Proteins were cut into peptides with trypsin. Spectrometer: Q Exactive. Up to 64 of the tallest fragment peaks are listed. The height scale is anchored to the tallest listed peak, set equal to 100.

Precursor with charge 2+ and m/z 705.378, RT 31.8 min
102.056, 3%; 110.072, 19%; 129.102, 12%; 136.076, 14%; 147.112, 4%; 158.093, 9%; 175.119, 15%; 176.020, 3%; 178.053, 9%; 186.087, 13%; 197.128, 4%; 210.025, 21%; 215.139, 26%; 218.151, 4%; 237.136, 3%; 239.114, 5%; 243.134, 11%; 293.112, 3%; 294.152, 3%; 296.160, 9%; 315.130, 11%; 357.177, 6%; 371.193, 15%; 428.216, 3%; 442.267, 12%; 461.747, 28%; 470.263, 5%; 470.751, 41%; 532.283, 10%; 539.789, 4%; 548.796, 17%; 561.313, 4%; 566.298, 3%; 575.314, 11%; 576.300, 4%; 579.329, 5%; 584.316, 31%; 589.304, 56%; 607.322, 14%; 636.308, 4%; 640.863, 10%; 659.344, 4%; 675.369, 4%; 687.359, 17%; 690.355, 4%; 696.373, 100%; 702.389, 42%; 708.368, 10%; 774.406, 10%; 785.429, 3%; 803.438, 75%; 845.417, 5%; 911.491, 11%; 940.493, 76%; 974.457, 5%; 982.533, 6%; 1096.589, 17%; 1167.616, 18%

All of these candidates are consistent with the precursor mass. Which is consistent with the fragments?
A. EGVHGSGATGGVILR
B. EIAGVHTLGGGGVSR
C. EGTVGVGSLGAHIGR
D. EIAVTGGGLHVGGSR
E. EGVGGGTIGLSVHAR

Select B (EIAGVHTLGGGGVSR).

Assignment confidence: confident
Annotated peaks:
a1 102.056
imm(H) 110.072
y1-NH3 158.093
y1 175.119
a2 215.139
int. VH 237.136
int. HT 239.114
b2 243.134
b3-H2O 296.160
b4 371.193
a5 442.267
y10-H2O++ 461.747
b5 470.263
y10++ 470.751
y6 532.283
y12-H2O++ 539.789
y12++ 548.796
y13-H2O++ 575.314
a6 579.329
y13++ 584.316
y7 589.304
b6 607.322
y14++ 640.863
b7-H2O 690.355
precursor-H2O++ 696.373
y8 702.389
b7 708.368
y9-H2O 785.429
y9 803.438
y10 940.493
y12 1096.589
y13 1167.616
Apparently also in the isolation window: NAELAHVVTQEAK, 2+, precursor 705.37. Ions: y1 147.112, b2 186.087, y2 218.151, b3 315.130, b4 428.216, y5 576.300, b6 636.308, y6 675.369, y8 911.491, y9 982.533